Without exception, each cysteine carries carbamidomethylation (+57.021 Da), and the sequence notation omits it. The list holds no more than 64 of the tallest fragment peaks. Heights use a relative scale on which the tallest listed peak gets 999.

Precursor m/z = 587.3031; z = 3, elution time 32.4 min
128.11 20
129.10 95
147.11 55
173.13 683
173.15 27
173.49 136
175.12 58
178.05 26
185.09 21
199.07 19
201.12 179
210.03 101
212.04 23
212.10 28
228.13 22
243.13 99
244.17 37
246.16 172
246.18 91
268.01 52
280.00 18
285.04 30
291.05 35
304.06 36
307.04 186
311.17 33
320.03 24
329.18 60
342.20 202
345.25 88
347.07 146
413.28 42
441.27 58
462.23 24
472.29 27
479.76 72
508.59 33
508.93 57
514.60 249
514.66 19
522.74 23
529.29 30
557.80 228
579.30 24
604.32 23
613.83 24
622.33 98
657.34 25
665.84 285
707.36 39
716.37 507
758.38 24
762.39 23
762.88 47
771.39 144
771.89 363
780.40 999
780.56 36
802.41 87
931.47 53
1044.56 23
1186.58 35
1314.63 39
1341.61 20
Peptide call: TVQTSEGVRPTAASEAR
Estimated confidence: high
Elemental formula: C71H122N24O28
Theoretical neutral mass: 1758.8860 Da
Backbone bonds with an ion: 10 of 16
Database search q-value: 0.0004
Order taken from the database: T1-V2, V8-R9, P10-A13, S14-E15
Ion assignments:
m/z 780.40: y15(2+)
m/z 173.13: a2
m/z 716.37: y14(2+)
m/z 771.89: y15-NH3(2+)
m/z 665.84: y13(2+)
m/z 557.80: y11(2+)
m/z 201.12: b2
m/z 246.16: y2
m/z 771.39: y15-H2O(2+)
m/z 622.33: y12(2+)
m/z 802.41: y8
m/z 479.76: b9(2+)
m/z 329.18: b3
m/z 175.12: y1
m/z 707.36: y14-H2O(2+)
m/z 311.17: b3-H2O
m/z 529.29: y10(2+)
m/z 462.23: y4

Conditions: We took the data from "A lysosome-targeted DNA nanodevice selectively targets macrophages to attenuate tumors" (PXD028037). In terms of species, the sample is from Mus musculus. Proteins were digested with trypsin. Data were collected with HCD fragmentation on Orbitrap Fusion Lumos.